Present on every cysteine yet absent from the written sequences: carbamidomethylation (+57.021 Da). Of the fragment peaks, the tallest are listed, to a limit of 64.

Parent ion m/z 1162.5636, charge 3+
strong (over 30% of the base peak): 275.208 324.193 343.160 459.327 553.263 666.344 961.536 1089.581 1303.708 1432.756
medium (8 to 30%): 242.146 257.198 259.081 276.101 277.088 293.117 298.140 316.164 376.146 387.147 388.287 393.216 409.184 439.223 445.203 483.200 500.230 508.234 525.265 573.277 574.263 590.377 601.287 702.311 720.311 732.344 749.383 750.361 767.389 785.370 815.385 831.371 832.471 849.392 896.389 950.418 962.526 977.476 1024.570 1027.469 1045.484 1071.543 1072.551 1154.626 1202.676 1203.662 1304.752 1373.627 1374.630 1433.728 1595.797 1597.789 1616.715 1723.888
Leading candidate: (pyro)-QVLDNLTM(ox)EKSDLEM(ox)QYETLQEELMALKK [near certain, 99%]
Modified residues: cyclisation to pyroglutamate on the N-terminus, oxidation on M8 and oxidation on M15
Formula: C149H245N35O54S3
Monoisotopic mass: 3484.6663 Da
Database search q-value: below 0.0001
Source protein: Keratin, type I cytoskeletal 9 (KRT9, P35527)
Residues the ladder does not order: Q1-L3, M8-D12, L13-M15, Q16-Y17, E22-L24
Labelled peaks: y2 (275.208) | y3 (388.287) | y4 (459.327) | y5 (590.377) | y8 (961.536) | y9 (1089.581) | y10 (1202.676) | y11 (1303.708) | y12 (1432.756) | y14 (1723.888) | b3 (324.193) | b4 (439.223) | b5 (553.263) | b6 (666.344) | b7 (767.389) | b12 (1373.627) | b17(2+) (1027.469) | y2-H2O (257.198) | y9-NH3 (1072.551) | b7-H2O (749.383) | b7-NH3 (750.361) | a5 (525.265) | internal-M(ox)Q (276.101) | internal-LDN (343.160) | b12 13C (1374.630)

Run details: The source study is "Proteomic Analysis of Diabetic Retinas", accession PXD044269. Organism: Mus musculus. The study asks how diabetes changes the retinal proteome and O-glycoproteome in mice. Retinas from streptozotocin-induced diabetic and vehicle-treated control mice were taken 12 weeks after injection and analysed by global GeLC-MS/MS proteomics, with a separate O-glycan enriched workflow. Sample conditions: strain: C57BL/6J; material: retina; extract: global proteome (no glycan enrichment). Digestion enzyme: trypsin. Instrument used: LTQ Orbitrap Velos. Fragmentation used: HCD.